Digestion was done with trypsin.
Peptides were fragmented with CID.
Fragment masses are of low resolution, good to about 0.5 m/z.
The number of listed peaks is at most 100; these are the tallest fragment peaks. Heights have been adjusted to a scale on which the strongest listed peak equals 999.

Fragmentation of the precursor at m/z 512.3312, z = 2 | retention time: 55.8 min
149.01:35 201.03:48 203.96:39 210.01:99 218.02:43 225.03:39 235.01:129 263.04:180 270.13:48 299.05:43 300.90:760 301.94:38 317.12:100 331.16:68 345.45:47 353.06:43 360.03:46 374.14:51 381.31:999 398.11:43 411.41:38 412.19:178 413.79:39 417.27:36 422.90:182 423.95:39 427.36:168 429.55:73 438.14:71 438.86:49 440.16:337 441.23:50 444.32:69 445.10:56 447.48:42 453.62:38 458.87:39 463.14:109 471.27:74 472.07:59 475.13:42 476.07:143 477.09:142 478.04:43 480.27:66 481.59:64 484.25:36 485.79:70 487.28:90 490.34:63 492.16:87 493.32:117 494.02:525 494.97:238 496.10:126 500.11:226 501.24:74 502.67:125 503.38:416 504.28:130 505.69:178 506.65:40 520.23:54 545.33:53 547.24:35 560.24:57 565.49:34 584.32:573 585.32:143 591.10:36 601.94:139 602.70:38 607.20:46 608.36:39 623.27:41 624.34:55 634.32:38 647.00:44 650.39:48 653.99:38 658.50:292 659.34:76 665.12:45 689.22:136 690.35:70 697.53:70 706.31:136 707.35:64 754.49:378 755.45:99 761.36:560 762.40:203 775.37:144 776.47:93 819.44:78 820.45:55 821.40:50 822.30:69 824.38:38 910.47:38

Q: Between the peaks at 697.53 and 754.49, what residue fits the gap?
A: The two peaks differ by 56.96; this matches glycine (G), residue mass 57.02.

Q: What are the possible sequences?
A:
  LGVGLPIQVK: high

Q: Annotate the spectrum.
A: b3 (270.13), y3 (374.14), y8²⁺ (427.36), b5 (440.16), b5 isotope (441.23), y4 (487.28), p-H2O²⁺ (503.38), y5 (584.32), y5 isotope (585.32), b7 (650.39), y6 (697.53), y7 (754.49), y7 isotope (755.45), b8-NH3 (761.36), b8-NH3 isotope (762.40), y9 (910.47)

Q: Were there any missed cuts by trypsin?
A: None present.

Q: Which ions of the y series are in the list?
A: y3, y4, y5, y6, y7, y8 and y9.

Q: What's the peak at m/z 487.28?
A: mz=487.28; ion=y4; description=the last 4 residues (IQVK), charge 1+